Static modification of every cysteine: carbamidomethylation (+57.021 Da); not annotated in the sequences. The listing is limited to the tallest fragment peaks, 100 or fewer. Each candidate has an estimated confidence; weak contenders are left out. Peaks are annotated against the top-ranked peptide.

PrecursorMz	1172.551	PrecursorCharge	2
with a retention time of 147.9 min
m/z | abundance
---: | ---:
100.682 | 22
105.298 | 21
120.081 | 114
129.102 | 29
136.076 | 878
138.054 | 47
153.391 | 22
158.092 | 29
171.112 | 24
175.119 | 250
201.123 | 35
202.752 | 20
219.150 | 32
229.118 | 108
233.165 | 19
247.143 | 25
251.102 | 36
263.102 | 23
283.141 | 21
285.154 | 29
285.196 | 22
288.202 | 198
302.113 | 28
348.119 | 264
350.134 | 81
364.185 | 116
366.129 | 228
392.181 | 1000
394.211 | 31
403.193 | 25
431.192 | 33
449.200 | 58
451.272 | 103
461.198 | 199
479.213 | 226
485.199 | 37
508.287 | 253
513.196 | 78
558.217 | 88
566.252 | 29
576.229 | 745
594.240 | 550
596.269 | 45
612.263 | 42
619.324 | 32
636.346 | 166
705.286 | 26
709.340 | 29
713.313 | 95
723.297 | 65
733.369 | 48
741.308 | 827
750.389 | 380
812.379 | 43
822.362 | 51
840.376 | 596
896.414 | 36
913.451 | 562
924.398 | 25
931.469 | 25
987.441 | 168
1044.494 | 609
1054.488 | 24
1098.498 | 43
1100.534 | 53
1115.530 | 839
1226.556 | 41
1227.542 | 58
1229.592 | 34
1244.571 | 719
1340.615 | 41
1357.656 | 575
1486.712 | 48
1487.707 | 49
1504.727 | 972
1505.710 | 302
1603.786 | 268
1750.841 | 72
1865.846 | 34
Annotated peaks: 175.119 [y(1)], 288.202 [y(2)], 508.287 [y(4)], 636.346 [y(5)], 750.389 [y(6)], 913.451 [y(7)], 1044.494 [y(8)], 1115.530 [y(9)], 1244.571 [y(10)], 1357.656 [y(11)], 1504.727 [y(12)], 1603.786 [y(13)], 229.118 [b(2)], 392.181 [b(3)], 479.213 [b(4)], 594.240 [b(5)], 741.308 [b(6)], 840.376 [b(7)], 987.441 [b(8)], 1100.534 [b(9)], 158.092 [y(1)-NH3], 619.324 [y(5)-NH3], 1098.498 [y(9)-NH3], 1226.556 [y(10)-H2O], 1227.542 [y(10)-NH3], 1486.712 [y(12)-H2O], 1487.707 [y(12)-NH3], 461.198 [b(4)-H2O], 576.229 [b(5)-H2O], 723.297 [b(6)-H2O], 822.362 [b(7)-H2O], 201.123 [a(2)], 364.185 [a(3)], 713.313 [a(6)], 812.379 [a(7)], 219.150 [int(FV-CO)], 247.143 [int(FV)], 251.102 [int(YS)], 263.102 [int(DF)], 348.119 [int(YSD-H2O)], 350.134 [int(SDF)], 366.129 [int(YSD)], 394.211 [int(FVF)], 449.200 [int(SDFV)], 513.196 [int(YSDF)], 120.081 [imm. F], 136.076 [imm. Y]
Peptide call: (+27.99)-SIYSDFVFLEAMYNQGYIR
Match probability: 85%
Runners-up: other - 15%
Modified residues: formylation on the N-terminus
Molecular formula: C109H154N24O32S
Share of listed intensity explained: 90%
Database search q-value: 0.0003
Protein match: NADH dehydrogenase [ubiquinone] 1 alpha subcomplex subunit 10, mitochondrial (Ndufa10, Q99LC3)
Location: 162-180
Species: Mus musculus
Order taken from the database: S1-I2, G16-Y17

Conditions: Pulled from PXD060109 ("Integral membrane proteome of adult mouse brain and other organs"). Organism(s): Mus musculus. Proteolytic enzyme: trypsin.